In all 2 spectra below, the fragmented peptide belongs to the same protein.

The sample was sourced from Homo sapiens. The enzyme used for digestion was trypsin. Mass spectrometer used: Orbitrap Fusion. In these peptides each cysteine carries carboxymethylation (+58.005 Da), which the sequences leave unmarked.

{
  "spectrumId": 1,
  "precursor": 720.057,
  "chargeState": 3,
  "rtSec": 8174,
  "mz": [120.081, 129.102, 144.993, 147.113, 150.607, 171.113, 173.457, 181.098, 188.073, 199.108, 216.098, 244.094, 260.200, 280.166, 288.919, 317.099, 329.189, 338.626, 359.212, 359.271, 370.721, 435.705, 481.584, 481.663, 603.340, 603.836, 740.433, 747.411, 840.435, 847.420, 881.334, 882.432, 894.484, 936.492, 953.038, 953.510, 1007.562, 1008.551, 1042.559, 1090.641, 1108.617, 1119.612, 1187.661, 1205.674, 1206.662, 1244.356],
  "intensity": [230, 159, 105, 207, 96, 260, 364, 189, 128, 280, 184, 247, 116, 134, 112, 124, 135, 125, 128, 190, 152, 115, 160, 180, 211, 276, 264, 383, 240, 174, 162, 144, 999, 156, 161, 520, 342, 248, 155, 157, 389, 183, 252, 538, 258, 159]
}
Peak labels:
147.113	y1
260.200	y2
359.271	y3
747.411	y6
894.484	y7
1007.562	y8
1108.617	y9
1205.674	y10
603.340	y10^2
244.094	b2
840.435	b8
953.510	b9
129.102	y1-H2O
1187.661	y10-H2O
936.492	b9-NH3
216.098	a2
171.113	internal PT-CO
181.098	internal PT-H2O
199.108	internal PT
120.081	imm F
603.836	y10^2 iso1
Best match: NEGNKPLSLPTIFCNIVLK
Est. probability: 99%

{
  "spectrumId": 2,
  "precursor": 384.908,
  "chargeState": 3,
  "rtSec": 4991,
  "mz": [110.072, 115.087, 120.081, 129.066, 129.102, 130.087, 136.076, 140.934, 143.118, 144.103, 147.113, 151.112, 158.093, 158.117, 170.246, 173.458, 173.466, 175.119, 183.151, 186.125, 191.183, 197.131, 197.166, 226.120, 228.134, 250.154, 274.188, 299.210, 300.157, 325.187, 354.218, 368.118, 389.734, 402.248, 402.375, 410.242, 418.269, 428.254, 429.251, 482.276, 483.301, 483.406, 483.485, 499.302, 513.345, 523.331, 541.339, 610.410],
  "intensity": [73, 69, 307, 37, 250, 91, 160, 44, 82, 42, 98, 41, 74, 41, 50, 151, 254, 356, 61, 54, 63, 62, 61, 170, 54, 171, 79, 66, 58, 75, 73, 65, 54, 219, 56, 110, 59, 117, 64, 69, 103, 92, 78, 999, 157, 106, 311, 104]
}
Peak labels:
175.119	y1
274.188	y2
402.248	y3
499.302	y4
250.154	y4^2
186.125	b2
299.210	b3
428.254	b4
541.339	b5
158.093	y1-NH3
482.276	y4-NH3
410.242	b4-H2O
523.331	b5-H2O
513.345	a5
226.120	internal PQ
228.134	internal QV
300.157	internal GIE
325.187	internal PQV
Best match: KGIELIPQVR
Est. probability: 99%

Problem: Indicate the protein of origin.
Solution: 1-phosphatidylinositol 4,5-bisphosphate phosphodiesterase beta-4 (PLCB4, Q15147).

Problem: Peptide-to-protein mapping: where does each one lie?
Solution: NEGNKPLSLPTIFCNIVLK (803-821), KGIELIPQVR (909-918).

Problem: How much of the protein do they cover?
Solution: Coverage 2% (29/1175 residues).